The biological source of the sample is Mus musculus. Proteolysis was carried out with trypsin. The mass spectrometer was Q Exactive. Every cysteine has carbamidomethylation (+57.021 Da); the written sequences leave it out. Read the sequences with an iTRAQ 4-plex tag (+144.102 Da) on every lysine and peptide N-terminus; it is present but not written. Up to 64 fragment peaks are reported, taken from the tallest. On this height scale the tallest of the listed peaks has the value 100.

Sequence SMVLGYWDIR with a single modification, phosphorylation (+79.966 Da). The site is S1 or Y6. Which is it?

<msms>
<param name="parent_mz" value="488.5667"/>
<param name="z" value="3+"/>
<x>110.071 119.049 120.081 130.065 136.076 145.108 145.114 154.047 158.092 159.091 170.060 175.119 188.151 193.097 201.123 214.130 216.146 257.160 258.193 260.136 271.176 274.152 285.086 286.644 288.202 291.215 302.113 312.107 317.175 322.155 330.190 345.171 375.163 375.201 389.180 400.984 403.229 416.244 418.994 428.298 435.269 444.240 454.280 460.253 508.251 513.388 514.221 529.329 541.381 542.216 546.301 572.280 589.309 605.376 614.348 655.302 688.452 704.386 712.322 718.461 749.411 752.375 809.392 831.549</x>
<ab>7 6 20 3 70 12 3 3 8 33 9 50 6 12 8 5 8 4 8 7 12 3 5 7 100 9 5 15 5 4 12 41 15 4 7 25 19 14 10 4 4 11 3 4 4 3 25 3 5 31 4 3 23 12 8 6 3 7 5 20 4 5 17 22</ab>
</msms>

S1, not Y6, is consistent with b1 at 312.107, b3 at 542.216 and y6 at 809.392. The modification lies on S1, hence S[Phospho]MVLGYWDIR.

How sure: near certain
Identified fragments:
136.076,immonium Y
145.108,cleaved tag
158.092,y1-NH3
159.091,immonium W
175.119,y1
271.176,y2-NH3
286.644,y4-NH3(2+)
288.202,y2
302.113,int WD
312.107,b1
345.171,b2-H3PO4
403.229,y3
444.240,b3-H3PO4
514.221,a3
542.216,b3
572.280,y4-NH3
589.309,y4
614.348,b5-H3PO4
655.302,b4
712.322,b5
752.375,y5
809.392,y6